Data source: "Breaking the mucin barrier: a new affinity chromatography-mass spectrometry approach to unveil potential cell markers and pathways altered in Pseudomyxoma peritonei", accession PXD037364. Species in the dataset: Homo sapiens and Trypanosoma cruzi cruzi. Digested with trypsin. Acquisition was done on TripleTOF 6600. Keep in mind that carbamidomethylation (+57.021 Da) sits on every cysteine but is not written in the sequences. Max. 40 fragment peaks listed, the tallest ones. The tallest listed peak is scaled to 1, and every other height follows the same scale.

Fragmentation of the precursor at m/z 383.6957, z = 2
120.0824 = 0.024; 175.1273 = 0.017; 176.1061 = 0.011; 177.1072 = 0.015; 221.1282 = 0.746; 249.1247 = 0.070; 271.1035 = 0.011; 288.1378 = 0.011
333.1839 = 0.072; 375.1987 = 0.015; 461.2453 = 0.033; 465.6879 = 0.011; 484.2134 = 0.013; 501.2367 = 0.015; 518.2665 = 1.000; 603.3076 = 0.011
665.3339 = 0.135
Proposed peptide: TFANSAR (90%)
Error: -0.1 ppm
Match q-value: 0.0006
Observed mass: 765.377 Da
Order not fixed by the main ion series: A3-N4, S5-R7
Marked peaks: 120.0824 -> imm(F), 221.1282 -> a_2, 249.1247 -> b_2, 333.1839 -> y_3, 501.2367 -> y_5-NH3, 518.2665 -> y_5, 665.3339 -> y_6